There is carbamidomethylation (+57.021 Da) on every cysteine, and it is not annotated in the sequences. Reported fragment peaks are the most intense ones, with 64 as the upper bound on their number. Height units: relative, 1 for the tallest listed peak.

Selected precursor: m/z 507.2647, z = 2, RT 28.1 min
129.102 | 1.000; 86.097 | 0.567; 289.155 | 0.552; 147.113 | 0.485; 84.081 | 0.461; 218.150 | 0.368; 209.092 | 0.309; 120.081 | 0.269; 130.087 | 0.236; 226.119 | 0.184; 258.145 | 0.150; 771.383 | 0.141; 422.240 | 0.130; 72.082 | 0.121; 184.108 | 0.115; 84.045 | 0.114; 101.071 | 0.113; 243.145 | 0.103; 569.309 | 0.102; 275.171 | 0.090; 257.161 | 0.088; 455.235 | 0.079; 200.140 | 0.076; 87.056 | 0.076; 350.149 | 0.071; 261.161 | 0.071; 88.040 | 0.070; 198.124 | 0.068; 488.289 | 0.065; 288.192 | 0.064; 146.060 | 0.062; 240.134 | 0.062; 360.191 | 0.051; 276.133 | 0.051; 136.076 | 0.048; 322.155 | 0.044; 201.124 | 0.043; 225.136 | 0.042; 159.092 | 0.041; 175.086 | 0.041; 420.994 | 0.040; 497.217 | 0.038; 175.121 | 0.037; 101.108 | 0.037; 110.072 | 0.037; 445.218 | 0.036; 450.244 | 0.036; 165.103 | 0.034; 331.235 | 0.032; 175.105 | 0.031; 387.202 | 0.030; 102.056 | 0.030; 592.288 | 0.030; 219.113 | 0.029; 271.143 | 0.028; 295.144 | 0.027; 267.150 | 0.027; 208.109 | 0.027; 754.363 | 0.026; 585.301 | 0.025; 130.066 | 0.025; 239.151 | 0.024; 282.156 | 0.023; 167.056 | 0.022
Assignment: NKW[Oxidation]FFQK
Match confidence: strong
Mods: oxidation on W3; Elemental formula: C50H68N12O11; Share of listed intensity explained: 53%; Organism: Mus musculus; Neutral mass: 1012.515 Da; Order not fixed by the main ion series: none
Peaks accounted for:
| m/z | ion |
|---|---|
| 84.05 | immonium Q-NH3 |
| 84.08 | immonium K-NH3 |
| 87.06 | a1 |
| 101.07 | immonium Q |
| 101.11 | immonium K |
| 120.08 | immonium F |
| 129.10 | y1-H2O |
| 130.09 | y1-NH3 |
| 147.11 | y1 |
| 159.09 | immonium W |
| 225.14 | b2-H2O |
| 226.12 | b2-NH3 |
| 243.15 | b2 |
| 257.16 | y2-H2O |
| 258.15 | y2-NH3 |
| 275.17 | y2 |
| 422.24 | y3 |
| 445.22 | b3 |
| 450.24 | y6(2+) |
| 497.22 | internal W[Oxidation]FF |
| 569.31 | y4 |
| 592.29 | b4 |
| 754.36 | y5-NH3 |
| 771.38 | y5 |

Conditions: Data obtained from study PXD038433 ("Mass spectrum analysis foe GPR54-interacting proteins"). Sample origin: Mus musculus. Conditions of this sample: strain: RAW264.7; material: macrophage cell line whole-cell lysate; time: 20 minutes; extract: anti-Gpr54 immunoprecipitation, on-bead tryptic digest. Protease for the digest: trypsin. Instrument: Q Exactive (fragmentation by HCD).